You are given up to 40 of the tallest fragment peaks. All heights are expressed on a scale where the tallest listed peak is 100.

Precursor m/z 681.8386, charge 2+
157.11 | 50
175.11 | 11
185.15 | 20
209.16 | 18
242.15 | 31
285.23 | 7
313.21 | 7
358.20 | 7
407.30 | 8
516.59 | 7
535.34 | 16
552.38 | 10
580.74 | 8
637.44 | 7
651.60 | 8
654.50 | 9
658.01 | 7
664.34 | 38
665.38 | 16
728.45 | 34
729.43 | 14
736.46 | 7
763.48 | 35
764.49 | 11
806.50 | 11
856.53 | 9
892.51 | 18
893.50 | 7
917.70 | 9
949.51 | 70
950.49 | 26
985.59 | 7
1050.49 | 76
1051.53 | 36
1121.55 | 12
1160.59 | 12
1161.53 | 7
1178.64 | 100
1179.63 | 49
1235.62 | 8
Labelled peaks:
ion	m/z
y1 +R	175.11
y3 +MT	407.30
y4 +Q	535.34
y5 +E	664.34
y6 +V	763.48
y7 +E	892.51
y8 +G	949.51
y9 +T	1050.49
y10 +A	1121.55
y11 +G	1178.64
b2 +AI	185.15
b3 +G	242.15
b4 +A	313.21
y10-H2O++	552.38
y11-H2O++	580.74
y12-H2O++	637.44
a4	285.23
a2 or y1-H2O	157.11
y11-H2O or a12	1160.59
y5 M+1	665.38
y6 M+1	764.49
y7 M+1	893.50
y8 M+1	950.49
y9 M+1	1051.53
y11 M+1	1179.63
Plausible peptides:
  AIGATGEVEQMTR (firm, 99%)
PTMs: none | Elemental formula: C55H95N17O21S | Mass error: +1.3 ppm | Explained intensity: 81% | Backbone bonds with an ion: 10 of 12 | Precursor neutral mass: 1361.663 Da | Stretches of unproven order: A1-I2, M11-T12

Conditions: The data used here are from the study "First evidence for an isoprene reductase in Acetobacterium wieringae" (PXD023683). Sample conditions: organism: enrichment culture (Acetobacterium wieringae and Comamonas sp.); material: cells; medium: H2/bicarbonate minimal medium; treatment: no isoprene; time: 10 days. The proteins had been digested by trypsin. For these measurements the instrument was Orbitrap Fusion Lumos and fragmentation was done by HCD. MS2 resolution: low (0.5 m/z tolerance).